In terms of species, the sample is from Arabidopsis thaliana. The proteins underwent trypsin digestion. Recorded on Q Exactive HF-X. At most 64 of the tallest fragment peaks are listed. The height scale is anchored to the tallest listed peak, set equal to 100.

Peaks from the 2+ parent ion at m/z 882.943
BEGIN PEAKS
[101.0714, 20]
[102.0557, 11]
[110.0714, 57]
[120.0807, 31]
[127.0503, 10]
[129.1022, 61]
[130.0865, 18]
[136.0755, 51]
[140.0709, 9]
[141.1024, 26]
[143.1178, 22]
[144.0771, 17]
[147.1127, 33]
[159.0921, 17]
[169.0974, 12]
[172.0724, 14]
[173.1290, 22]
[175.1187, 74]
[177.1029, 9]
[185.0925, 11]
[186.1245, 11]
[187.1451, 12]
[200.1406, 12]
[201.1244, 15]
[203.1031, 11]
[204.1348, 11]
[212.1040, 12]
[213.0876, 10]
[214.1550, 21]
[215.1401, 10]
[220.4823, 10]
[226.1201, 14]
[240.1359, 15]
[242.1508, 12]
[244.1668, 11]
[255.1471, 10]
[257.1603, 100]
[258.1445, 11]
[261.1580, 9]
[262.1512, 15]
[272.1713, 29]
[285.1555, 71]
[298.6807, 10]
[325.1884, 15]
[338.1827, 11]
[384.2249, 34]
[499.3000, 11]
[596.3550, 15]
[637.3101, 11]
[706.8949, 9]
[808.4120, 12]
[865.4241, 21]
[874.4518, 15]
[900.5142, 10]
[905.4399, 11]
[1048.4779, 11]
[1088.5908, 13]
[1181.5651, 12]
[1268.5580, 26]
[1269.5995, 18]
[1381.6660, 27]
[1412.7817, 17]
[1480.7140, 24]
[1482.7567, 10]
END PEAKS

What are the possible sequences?
[Carbamidomethyl]-NIVISFEEQKEESR
Match confidence: 0.85

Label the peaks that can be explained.
- a2, 257.1603
- y1, 175.1187
- b2, 285.1555
- b3, 384.2249
- imm F, 120.0807
- y11, 1381.6660
- y10, 1268.5580
- y12, 1480.7140
- imm Q, 101.0714
- a1, 144.0771
- y2, 262.1512
- b1, 172.0724
- y9, 1181.5651
- y7, 905.4399
- imm E, 102.0557

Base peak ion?
m/z 257.1603 is labelled a2, which refers to the first 2 residues (NI), charge 1+, minus CO.